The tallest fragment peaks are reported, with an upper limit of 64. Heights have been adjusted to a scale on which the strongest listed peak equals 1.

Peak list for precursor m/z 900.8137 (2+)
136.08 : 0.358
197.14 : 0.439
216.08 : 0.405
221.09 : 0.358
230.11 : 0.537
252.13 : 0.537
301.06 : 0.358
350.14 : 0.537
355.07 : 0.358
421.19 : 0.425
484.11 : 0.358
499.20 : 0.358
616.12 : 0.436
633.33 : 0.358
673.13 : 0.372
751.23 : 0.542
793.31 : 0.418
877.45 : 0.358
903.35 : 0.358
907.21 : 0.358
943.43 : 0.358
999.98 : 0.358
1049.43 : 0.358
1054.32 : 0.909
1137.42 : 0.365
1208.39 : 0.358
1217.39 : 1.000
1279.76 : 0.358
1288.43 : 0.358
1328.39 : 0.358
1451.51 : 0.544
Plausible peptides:
* YGEYAYY[Phospho]EY[Phospho]EYK - long shot
* YGEYAYY[Phospho]EYEY[Phospho]K - long shot
* YGEYAYYEY[Phospho]EY[Phospho]K - long shot
Matched peaks (top candidate):
136.08 : 0.358 = immonium Y
197.14 : 0.439 = ?
216.08 : 0.405 = ?
221.09 : 0.358 = b2+
230.11 : 0.537 = ?
252.13 : 0.537 = ?
301.06 : 0.358 = ?
350.14 : 0.537 = b3+
355.07 : 0.358 = ?
421.19 : 0.425 = ?
484.11 : 0.358 = ?
499.20 : 0.358 = ?
616.12 : 0.436 = ?
633.33 : 0.358 = ?
673.13 : 0.372 = ?
751.23 : 0.542 = ?
793.31 : 0.418 = ?
877.45 : 0.358 = ?
903.35 : 0.358 = ?
907.21 : 0.358 = ?
943.43 : 0.358 = ?
999.98 : 0.358 = ?
1049.43 : 0.358 = ?
1054.32 : 0.909 = y6+
1137.42 : 0.365 = ?
1208.39 : 0.358 = ?
1217.39 : 1.000 = y7+
1279.76 : 0.358 = ?
1288.43 : 0.358 = y8+
1328.39 : 0.358 = ?
1451.51 : 0.544 = y9+

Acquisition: The biological source of the sample is Klebsiella pneumoniae. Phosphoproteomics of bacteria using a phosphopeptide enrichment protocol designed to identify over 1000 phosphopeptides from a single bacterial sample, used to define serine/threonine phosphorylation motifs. Experimental condition: extract: phosphopeptide enrichment. Protease for the digest: trypsin. The mass spectrometer was TripleTOF 5600.